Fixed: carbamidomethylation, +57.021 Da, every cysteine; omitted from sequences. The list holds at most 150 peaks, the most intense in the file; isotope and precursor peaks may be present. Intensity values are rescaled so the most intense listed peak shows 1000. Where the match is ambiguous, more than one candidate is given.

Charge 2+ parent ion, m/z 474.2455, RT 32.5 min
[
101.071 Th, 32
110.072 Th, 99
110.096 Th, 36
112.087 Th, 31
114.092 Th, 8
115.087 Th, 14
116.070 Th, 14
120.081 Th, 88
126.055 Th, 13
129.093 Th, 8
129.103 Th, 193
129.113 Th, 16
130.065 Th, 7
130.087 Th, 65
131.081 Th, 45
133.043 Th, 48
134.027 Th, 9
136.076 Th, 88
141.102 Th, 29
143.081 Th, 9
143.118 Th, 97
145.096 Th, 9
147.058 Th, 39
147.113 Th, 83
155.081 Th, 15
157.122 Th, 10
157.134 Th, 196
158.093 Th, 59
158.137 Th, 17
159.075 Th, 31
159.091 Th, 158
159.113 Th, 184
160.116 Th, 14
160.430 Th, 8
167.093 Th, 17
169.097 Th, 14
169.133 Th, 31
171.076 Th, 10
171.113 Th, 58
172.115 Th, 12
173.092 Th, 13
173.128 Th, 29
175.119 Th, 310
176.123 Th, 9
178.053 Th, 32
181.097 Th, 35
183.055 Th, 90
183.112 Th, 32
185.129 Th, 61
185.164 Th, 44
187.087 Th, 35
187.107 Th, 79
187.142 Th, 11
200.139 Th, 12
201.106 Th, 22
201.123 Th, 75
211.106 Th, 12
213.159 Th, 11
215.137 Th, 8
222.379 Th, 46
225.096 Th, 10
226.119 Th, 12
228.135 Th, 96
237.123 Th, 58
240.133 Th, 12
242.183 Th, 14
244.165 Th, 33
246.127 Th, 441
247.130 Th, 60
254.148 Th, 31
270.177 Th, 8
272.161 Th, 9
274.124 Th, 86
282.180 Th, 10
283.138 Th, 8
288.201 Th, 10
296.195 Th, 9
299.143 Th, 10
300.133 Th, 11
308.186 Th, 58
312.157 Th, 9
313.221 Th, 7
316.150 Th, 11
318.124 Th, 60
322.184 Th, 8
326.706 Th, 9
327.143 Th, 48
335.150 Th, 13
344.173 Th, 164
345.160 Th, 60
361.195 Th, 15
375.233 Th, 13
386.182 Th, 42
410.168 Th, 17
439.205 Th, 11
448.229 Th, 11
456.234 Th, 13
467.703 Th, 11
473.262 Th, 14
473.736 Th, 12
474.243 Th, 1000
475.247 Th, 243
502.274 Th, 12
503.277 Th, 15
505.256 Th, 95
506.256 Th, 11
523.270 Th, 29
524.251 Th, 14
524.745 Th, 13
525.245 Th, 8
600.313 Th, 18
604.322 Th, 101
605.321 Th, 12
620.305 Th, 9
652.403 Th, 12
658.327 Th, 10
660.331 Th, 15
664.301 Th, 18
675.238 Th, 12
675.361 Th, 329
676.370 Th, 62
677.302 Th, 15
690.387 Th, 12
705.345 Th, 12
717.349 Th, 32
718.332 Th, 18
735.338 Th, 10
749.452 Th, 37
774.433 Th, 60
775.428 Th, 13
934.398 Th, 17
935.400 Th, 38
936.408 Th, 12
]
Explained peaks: 175.119 -> y1 +R, 335.150 -> y2 +C, 448.229 -> y3 +I, 505.256 -> y4 +G, 604.322 -> y5 +V, 675.361 -> y6 +A, 774.433 -> y7 +V, 158.093 -> y1-NH3, 318.124 -> y2-NH3, 474.243 -> parent 2+, 228.135 -> internal AVG, 112.087 -> immonium R-NH3, 129.113 -> immonium R, 133.043 -> immonium C(cam), 176.123 -> y1 iso1, 506.256 -> y4 iso1, 605.321 -> y5 iso1, 676.370 -> y6 iso1
Peptide: [+42.0106]-MVAVGICR, probability 99%
Modified residues: acetylation on the N-terminus | Molecular formula: C39H70N12O11S2 | Monoisotopic mass: 946.4728 Da | Precursor mass error: +3.8 ppm | Bonds covered: 7 of 7 | Order not fixed by the main ion series: none

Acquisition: Sample from Homo sapiens. Recorded for this sample: material: liver tissue; method: LC-MS/MS, Q Exactive HF. How were the ions fragmented? By HCD.